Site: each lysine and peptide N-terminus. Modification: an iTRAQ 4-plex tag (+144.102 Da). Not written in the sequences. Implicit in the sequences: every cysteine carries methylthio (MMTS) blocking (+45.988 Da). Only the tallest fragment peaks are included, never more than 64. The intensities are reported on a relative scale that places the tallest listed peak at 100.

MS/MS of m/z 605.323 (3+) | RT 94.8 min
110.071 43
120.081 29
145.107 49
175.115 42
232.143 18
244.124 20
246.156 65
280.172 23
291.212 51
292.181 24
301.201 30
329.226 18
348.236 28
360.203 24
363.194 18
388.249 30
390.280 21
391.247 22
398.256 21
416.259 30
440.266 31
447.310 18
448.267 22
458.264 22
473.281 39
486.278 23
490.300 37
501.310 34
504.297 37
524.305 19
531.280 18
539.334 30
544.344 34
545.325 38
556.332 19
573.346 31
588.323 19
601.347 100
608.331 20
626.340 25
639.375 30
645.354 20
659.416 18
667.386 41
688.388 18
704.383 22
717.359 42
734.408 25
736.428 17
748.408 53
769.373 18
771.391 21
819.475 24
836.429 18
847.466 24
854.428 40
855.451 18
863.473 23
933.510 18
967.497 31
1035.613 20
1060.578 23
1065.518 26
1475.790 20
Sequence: LASGQFVLHDAGLDAR
Confidence: 0.99
Monoisotopic mass: 1812.9604 Da | From protein: YhdP central domain-containing protein (DN052_05535, A0A2W1KKU8) | Residues: 272-287 | Protein's organism: Acidithiobacillus ferrooxidans
Identified fragments:
- 110.07: immonium H
- 120.08: immonium F
- 145.11: tag ion
- 246.16: y2
- 329.23: b2
- 398.26: b3-H2O
- 416.26: b3
- 473.28: b4
- 531.28: y5
- 573.35: a5
- 601.35: b5
- 717.36: y7
- 748.41: b6
- 819.48: a7
- 847.47: b7
- 854.43: y8
- 967.50: y9

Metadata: The biological source of the sample is Acidithiobacillus ferrooxidans ATCC 53993. Experimental condition: strain: ATCC 53993; material: cells; itraq mix: control (114), adapted to 100 mM CdSO4 (115), 60 min shock in 75 mM CdSO4 (116). The proteins had been digested by trypsin. Instrument for these spectra: TripleTOF 5600.